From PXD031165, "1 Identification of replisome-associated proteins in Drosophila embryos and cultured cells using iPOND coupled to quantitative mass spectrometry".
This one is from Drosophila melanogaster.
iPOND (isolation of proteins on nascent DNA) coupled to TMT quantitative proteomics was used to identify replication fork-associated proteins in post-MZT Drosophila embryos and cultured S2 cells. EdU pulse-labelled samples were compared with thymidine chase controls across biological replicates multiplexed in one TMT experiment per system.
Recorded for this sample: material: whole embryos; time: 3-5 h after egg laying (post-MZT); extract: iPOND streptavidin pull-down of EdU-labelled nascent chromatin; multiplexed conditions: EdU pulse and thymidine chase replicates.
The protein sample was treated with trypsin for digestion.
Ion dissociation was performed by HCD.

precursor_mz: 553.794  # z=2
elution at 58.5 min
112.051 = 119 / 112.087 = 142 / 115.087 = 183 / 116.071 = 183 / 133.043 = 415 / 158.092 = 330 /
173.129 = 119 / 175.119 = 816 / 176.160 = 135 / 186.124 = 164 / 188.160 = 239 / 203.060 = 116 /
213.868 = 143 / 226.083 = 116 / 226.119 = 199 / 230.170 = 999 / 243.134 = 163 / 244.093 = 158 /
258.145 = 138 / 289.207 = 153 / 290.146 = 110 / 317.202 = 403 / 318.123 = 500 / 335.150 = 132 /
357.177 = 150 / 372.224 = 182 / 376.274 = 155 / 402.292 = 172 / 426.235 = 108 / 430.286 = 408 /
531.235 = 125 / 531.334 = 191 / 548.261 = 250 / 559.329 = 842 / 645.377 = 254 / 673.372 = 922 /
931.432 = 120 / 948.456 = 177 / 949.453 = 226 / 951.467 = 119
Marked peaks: 112.087 imm(R-NH3), 133.043 imm(C(cam)), 158.092 y_1-NH3, 175.119 y_1, 226.083 internal EN-H2O, 230.170 tag ion, 243.134 internal LE, 244.093 internal EN, 289.207 a_1, 317.202 b_1, 318.123 y_2-NH3, 335.150 y_2, 357.177 internal LEN, 402.292 a_2, 430.286 b_2, 531.235 y_4-NH3, 531.334 a_3, 548.261 y_4, 559.329 b_3, 645.377 a_4, 673.372 b_4
Peptide call: [+229.1629]-SLENVC[+57.0215]R - 99%
Chemical formula: C42[13C]4H80N13[15N]O15S
Calculated monoisotopic mass: 1105.5753 Da
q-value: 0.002
Source protein: Small ribosomal subunit protein uS10 (RpS20, P55828)
Protein's organism: Drosophila melanogaster
Precursor neutral mass: 1105.573 Da